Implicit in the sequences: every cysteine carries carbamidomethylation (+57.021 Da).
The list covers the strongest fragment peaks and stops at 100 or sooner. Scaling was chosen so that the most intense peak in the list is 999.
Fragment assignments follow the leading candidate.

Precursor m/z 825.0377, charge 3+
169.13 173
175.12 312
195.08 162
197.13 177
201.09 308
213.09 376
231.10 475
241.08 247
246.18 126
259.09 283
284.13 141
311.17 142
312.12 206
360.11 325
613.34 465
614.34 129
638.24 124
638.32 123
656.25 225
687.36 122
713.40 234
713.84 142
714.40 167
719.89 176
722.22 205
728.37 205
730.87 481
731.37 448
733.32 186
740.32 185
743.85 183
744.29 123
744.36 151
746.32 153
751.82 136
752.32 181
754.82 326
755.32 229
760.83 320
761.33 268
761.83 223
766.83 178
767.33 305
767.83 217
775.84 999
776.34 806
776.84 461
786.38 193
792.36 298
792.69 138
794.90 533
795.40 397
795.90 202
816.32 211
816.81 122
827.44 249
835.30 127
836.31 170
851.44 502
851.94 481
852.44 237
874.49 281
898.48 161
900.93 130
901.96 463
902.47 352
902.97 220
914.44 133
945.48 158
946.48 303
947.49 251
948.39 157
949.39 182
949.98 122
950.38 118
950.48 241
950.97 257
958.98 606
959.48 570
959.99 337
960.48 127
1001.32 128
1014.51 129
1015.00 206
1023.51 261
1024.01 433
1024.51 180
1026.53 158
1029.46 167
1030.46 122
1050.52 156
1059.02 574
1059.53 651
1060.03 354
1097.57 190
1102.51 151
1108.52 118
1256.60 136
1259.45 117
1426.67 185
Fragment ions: y1 +R at 175.12 | y2 +A at 246.18 | y16 2+ at 950.97 | b2 +EE at 259.09 | y6-H3PO4 at 613.34 | y7-H3PO4 at 728.37 | y8-H3PO4 at 827.44 | y12-H3PO4 2+ at 687.36 | y13-H3PO4 2+ at 730.87 | y14-H3PO4 2+ at 794.90 | y15-H3PO4 2+ at 851.44 | y16-H3PO4 2+ at 901.96 | y17-H3PO4 2+ at 958.98 | y19-H3PO4 2+ at 1059.02 | b2-H2O at 241.08 | b3-H2O at 312.12 | b6-H2O at 656.25 | b8-NH3 at 898.48 | a2 at 231.10 | y18-H3PO4 2+ or y9-NH3 at 1023.51 | prec-H3PO4 3+ at 792.69 | y6-H3PO4 isotope at 614.34
Top candidate: EEAENTLQSFRQDVDNAS[Phospho]LAR
How sure: 95%
Modifications: phosphorylation on S18
Calculated mass: 2472.0918 Da
Matched intensity: 27%
Bond coverage: 4 of 20
Precursor neutral mass: 2472.091 Da
Order not fixed by the main ion series: A3-N5, T6-L19

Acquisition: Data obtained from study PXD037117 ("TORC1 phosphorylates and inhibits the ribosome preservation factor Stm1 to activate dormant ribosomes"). Organisms in this study: Saccharomyces cerevisiae and Homo sapiens. Sample details: extract: phosphopeptides (Fe(III)-IMAC enrichment). MS used: Orbitrap Fusion Lumos. The fragment scans are low resolution (about ±0.5 m/z).